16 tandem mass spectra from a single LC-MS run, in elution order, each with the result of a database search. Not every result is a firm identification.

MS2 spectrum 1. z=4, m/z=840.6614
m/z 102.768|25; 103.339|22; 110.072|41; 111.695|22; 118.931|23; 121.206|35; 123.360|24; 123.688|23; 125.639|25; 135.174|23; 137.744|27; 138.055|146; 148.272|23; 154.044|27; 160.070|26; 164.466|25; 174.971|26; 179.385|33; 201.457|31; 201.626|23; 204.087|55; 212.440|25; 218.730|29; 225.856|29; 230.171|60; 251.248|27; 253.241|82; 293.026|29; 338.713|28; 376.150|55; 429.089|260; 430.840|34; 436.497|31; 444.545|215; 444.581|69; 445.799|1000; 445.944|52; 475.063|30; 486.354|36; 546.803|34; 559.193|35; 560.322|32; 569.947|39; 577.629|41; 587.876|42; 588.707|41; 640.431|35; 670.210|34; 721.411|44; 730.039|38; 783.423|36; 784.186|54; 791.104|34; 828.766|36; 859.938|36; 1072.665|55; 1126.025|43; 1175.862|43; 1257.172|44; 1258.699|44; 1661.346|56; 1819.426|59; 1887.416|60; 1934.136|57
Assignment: not identified
Precursor neutral mass: 3358.616 Da

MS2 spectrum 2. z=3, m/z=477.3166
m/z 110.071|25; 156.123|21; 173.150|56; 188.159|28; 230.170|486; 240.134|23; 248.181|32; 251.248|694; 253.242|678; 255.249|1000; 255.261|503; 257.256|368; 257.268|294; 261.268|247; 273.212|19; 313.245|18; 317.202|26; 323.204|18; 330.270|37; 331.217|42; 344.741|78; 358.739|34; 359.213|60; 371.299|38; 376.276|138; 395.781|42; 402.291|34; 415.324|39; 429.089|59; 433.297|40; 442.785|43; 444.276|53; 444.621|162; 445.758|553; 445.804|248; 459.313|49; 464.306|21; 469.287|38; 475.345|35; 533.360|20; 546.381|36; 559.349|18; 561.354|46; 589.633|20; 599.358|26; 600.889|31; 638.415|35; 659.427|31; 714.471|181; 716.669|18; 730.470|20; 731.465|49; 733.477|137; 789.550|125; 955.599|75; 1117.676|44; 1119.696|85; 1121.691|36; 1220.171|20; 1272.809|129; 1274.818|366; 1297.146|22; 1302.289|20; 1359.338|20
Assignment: [TMT6plex]-EK[TMT6plex]PAAVK[TMT6plex] (80%)
Precursor neutral mass: 1428.928 Da
Marked peaks:
230.170 whole tag
714.471 y5
376.276 y1
955.599 b5
359.213 b1
442.785 b4 2+
331.217 a1
546.381 y3
475.345 y2
358.739 b2 2+

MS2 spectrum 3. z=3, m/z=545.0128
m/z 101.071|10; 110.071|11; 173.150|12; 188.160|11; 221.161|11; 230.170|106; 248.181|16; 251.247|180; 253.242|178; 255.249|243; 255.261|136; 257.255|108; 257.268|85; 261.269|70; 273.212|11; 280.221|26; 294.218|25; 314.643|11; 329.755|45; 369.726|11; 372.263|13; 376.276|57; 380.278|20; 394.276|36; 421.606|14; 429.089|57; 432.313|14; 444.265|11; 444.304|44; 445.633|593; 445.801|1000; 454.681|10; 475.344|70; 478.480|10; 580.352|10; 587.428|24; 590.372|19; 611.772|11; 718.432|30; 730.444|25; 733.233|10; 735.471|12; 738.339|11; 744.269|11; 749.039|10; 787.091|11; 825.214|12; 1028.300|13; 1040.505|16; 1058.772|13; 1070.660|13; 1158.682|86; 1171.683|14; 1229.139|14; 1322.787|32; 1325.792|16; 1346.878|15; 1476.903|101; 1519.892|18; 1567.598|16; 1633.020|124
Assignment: [TMT6plex]-K[TMT6plex]VTQQDVK[TMT6plex] (85%)
Calculated monoisotopic mass: 1632.0179 Da
Precursor neutral mass: 1632.017 Da
Marked peaks:
1633.020 p
230.170 whole tag
1158.682 b6
475.344 y2
376.276 y1
394.276 b3 2+
718.432 y4
294.218 b1 2+
587.428 b1
590.372 y3
101.071 imm. Q

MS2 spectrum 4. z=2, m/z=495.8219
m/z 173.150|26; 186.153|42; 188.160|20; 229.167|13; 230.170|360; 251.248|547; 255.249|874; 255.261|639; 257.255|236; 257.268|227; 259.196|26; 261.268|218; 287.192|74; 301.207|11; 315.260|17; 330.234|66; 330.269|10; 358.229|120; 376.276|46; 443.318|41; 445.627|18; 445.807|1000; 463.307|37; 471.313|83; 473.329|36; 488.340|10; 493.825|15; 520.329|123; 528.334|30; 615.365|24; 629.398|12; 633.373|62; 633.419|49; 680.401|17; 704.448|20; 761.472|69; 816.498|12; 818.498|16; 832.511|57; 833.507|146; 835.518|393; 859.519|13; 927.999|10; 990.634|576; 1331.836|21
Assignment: not identified
Precursor neutral mass: 989.629 Da

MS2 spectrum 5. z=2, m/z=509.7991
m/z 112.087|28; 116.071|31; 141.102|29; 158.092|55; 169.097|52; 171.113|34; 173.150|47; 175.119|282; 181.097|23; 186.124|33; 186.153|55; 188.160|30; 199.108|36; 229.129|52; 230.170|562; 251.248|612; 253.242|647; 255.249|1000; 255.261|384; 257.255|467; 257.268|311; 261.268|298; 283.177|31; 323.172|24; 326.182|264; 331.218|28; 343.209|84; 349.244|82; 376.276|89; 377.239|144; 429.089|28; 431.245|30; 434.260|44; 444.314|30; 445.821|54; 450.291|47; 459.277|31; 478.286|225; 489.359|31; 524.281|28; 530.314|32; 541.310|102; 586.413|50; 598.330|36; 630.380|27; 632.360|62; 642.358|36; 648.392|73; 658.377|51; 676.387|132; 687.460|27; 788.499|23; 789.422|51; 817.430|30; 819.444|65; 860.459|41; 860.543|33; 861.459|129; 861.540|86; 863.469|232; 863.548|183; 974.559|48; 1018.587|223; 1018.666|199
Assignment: [TMT6plex]-FTPTPAR (40%)
Precursor neutral mass: 1017.584 Da
Marked peaks:
230.170 whole tag
175.119 y1
326.182 y3-NH3
478.286 b2
1018.587 p
377.239 b1
676.387 b4
541.310 y5
343.209 y3
349.244 a1
648.392 a4
158.092 y1-NH3
229.129 y2-NH3
658.377 b4-H2O
450.291 a2
642.358 y6
524.281 y5-NH3
112.087 imm. R-NH3

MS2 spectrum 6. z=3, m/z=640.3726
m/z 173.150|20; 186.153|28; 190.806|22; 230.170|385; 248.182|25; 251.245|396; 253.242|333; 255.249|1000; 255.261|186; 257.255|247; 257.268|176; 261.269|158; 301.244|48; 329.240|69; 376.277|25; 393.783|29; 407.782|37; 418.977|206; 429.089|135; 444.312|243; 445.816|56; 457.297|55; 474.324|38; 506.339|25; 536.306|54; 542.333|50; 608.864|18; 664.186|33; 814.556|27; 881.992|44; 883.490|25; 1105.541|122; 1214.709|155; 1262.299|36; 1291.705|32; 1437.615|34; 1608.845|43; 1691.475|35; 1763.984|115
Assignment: [TMT6plex]-VQK[TMT6plex]PGDSNVC[Carbamidomethyl]K[TMT6plex] (90%)
Calculated monoisotopic mass: 1918.0915 Da
Taxon: Cyprinodon variegatus
Precursor neutral mass: 1918.096 Da
Marked peaks:
230.170 whole tag
329.240 b1
457.297 b2
536.306 y2
542.333 b6 2+
301.244 a1
407.782 b3 2+
814.556 b3
376.277 y1

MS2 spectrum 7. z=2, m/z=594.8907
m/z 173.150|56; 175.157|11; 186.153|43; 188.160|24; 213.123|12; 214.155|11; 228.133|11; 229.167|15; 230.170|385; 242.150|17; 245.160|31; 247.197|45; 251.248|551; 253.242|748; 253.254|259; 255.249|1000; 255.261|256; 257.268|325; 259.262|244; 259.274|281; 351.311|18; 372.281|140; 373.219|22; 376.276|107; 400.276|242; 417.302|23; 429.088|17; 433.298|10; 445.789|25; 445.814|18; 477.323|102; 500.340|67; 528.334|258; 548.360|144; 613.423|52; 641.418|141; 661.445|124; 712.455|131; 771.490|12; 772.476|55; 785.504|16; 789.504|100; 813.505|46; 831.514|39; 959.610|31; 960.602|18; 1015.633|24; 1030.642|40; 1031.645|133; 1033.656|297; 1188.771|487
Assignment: unidentified
Precursor neutral mass: 1187.767 Da

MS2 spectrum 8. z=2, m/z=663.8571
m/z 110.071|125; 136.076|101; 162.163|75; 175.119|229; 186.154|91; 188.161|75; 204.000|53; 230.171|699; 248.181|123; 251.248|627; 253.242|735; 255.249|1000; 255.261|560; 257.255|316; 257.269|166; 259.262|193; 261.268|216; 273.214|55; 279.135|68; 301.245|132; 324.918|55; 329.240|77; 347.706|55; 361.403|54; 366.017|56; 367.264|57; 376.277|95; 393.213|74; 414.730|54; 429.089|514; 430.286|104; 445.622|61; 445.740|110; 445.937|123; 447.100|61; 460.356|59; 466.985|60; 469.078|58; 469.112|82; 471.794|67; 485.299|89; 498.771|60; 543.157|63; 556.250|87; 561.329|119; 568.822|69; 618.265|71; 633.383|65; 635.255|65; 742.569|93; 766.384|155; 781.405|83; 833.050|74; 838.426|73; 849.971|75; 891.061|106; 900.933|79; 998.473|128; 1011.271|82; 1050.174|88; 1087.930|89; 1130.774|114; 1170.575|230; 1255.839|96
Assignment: [TMT6plex]-VTMYGGSNLR (80%)
Precursor neutral mass: 1325.700 Da
Marked peaks:
230.171 whole tag
175.119 y1
766.384 y7
301.245 a1
998.473 y9
561.329 b3
430.286 b2
136.076 imm. Y
781.405 b5
329.240 b1
838.426 b6

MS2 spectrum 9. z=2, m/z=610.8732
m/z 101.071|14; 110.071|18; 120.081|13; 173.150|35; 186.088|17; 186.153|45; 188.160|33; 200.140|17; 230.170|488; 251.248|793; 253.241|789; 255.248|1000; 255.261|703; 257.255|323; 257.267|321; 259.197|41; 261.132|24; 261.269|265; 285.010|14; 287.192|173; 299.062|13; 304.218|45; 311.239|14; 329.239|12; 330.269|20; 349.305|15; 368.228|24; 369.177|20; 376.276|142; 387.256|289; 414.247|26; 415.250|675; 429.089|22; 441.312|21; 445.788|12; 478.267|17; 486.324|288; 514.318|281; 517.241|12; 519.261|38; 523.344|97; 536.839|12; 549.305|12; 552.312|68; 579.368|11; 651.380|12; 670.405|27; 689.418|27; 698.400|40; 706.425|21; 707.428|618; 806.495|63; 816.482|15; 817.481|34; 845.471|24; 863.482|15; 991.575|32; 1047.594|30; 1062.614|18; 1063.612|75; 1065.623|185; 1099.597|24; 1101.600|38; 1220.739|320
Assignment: [TMT6plex]-GQVPSFK[TMT6plex] (70%)
Precursor neutral mass: 1219.732 Da
Marked peaks:
415.250 b2
707.428 y4
230.170 whole tag
1220.739 p
387.256 a2
486.324 a3
514.318 b3
287.192 b1
376.276 y1
523.344 y2
806.495 y5
259.197 a1
698.400 b5
817.481 a6
670.405 a5
689.418 y4-H2O
845.471 b6
101.071 imm. Q
120.081 imm. F

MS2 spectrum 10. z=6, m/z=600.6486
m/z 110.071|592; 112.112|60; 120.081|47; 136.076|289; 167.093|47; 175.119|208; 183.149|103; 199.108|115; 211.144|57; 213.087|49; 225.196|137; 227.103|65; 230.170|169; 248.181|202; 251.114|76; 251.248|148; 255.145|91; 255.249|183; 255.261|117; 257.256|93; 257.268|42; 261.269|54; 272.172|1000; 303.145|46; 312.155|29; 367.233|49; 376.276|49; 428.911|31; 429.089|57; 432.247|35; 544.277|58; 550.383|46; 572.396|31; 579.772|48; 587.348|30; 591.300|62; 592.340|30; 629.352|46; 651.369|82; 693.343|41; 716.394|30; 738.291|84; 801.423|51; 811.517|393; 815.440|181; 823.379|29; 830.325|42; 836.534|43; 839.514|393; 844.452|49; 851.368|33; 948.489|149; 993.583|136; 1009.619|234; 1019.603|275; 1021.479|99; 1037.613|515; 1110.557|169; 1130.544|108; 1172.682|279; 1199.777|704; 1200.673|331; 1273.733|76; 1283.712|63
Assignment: no peptide assigned
Precursor neutral mass: 3597.848 Da

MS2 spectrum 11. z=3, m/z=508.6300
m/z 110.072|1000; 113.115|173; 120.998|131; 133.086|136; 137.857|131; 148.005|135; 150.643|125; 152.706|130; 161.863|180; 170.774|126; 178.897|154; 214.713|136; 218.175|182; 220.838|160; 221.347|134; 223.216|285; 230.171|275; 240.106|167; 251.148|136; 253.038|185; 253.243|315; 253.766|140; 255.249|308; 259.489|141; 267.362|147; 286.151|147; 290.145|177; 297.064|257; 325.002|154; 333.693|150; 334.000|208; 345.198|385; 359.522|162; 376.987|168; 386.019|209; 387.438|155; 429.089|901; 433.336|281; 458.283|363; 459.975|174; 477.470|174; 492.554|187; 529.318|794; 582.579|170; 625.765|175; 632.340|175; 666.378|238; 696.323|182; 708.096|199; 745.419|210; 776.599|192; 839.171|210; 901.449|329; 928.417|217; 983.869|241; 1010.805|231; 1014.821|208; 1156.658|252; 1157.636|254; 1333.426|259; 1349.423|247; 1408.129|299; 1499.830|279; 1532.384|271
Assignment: [TMT6plex]-DIAHLLESLQR (80%)
Precursor neutral mass: 1522.868 Da
Marked peaks:
110.072 imm. H
529.318 b3
345.198 b1
458.283 b2
230.171 whole tag
666.378 b4
745.419 y6
632.340 y5
333.693 b4 2+
286.151 y2-NH3

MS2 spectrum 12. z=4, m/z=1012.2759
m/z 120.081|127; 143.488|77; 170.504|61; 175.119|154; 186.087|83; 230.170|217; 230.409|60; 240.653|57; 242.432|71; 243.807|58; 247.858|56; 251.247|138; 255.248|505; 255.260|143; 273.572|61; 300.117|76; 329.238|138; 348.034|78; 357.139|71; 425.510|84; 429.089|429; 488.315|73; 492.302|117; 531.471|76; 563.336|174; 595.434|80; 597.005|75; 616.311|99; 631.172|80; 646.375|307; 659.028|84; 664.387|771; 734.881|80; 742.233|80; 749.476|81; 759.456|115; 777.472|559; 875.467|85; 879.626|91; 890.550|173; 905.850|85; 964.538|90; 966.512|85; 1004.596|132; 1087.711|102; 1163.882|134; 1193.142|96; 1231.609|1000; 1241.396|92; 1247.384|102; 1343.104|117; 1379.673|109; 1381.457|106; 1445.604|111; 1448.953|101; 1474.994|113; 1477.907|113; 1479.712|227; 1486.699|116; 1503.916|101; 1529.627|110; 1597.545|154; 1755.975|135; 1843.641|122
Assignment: [TMT6plex]-VYATIINAGNNTDGYK[TMT6plex]EQGVTFPSGDMQQTLVR (90%)
Calculated monoisotopic mass: 4045.0621 Da
Precursor neutral mass: 4045.074 Da
Marked peaks:
1231.609 y11
664.387 b4
777.472 b5
646.375 b4-H2O
1479.712 y13
230.170 whole tag
563.336 b3
890.550 b6
175.119 y1
329.238 b1
1004.596 b7
120.081 imm. F
492.302 b2
759.456 b5-H2O
616.311 y11 2+
875.467 y7
186.087 int(NA)
749.476 a5
488.315 y4
357.139 int(PSGD)

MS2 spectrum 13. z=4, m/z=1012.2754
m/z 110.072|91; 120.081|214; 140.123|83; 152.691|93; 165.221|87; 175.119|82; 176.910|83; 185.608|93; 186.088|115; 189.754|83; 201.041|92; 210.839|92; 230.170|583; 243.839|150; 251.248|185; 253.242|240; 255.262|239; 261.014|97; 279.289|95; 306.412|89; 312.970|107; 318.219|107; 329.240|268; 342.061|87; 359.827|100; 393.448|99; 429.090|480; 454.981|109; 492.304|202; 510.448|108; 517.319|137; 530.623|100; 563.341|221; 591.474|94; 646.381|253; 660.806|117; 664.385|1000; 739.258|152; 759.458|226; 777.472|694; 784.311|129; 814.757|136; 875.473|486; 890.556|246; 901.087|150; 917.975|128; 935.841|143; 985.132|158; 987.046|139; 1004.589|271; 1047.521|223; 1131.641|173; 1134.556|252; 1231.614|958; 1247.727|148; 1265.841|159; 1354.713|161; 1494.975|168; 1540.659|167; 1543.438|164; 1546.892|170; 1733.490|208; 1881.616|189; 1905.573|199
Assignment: [TMT6plex]-VYATIINAGNNTDGYK[TMT6plex]EQGVTFPSGDMQQTLVR (90%)
Calculated monoisotopic mass: 4045.0621 Da
Precursor neutral mass: 4045.072 Da
Marked peaks:
664.385 b4
1231.614 y11
777.472 b5
230.170 whole tag
875.473 y7
1004.589 b7
329.240 b1
646.381 b4-H2O
1134.556 y10
890.556 b6
759.458 b5-H2O
1047.521 y9
563.341 b3
120.081 imm. F
492.304 b2
186.088 int(NA)
175.119 y1

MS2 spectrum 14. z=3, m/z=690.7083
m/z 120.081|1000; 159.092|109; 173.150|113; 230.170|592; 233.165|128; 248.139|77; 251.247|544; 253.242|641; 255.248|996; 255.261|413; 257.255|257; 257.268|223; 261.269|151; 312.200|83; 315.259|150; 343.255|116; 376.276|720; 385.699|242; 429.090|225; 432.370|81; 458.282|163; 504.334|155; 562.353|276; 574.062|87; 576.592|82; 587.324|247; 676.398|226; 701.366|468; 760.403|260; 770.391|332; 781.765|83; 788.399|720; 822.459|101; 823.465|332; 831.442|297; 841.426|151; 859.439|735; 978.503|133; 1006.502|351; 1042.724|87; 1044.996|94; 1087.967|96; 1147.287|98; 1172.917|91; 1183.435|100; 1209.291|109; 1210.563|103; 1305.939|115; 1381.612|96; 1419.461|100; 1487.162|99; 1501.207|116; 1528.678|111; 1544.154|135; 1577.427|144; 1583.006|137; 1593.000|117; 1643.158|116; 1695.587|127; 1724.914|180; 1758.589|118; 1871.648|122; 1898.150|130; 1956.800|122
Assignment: no reliable match
Precursor neutral mass: 2069.103 Da

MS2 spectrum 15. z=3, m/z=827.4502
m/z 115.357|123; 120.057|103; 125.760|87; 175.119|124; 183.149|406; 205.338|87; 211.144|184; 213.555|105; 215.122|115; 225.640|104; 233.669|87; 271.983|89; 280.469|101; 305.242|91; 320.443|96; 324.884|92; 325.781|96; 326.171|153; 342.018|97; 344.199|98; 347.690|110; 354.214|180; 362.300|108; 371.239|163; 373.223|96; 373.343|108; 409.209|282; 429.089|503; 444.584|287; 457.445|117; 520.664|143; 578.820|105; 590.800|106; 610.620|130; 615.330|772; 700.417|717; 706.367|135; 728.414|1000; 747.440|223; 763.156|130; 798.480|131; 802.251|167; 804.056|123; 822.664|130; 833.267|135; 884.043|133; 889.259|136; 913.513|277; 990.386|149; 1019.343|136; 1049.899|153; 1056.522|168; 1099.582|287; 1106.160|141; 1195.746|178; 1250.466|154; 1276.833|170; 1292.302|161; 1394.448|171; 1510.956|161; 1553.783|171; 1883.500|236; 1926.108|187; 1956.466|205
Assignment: [TMT6plex]-GSPSGLPIDTVQWDLSNLPVR (90%)
Calculated monoisotopic mass: 2479.3274 Da
Taxon: Cyprinodon variegatus
Precursor neutral mass: 2479.329 Da
Marked peaks:
728.414 b6
615.330 b5
700.417 a6
1099.582 y9
913.513 y8
354.214 y3-NH3
371.239 y3
326.171 int(PID)
798.480 y7
175.119 y1

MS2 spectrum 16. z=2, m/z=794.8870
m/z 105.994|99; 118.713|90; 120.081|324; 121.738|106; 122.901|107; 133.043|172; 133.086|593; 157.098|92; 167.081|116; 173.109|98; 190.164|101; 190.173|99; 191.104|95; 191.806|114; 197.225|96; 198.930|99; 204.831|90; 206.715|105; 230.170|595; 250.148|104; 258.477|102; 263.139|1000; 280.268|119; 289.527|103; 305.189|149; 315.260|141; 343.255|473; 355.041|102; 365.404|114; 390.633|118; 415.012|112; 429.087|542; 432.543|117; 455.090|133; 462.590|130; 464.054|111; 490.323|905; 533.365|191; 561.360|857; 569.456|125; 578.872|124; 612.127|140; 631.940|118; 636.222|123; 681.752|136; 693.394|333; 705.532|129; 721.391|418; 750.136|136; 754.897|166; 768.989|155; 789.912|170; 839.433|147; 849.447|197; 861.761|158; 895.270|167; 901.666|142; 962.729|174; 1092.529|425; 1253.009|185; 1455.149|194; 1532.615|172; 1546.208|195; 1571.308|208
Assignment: no confident match
Precursor neutral mass: 1587.759 Da

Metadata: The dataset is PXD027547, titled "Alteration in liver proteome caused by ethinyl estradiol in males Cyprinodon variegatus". The sample is from Cyprinodon variegatus. The sample: run type: fraction series; material: liver; sex: male; TMT mix: 5 ethinyl estradiol 100 ng/L pools and 5 solvent control (DMSO) pools; time: 7 days exposure. Digestion protease: trypsin. The instrument used was LTQ Orbitrap Elite.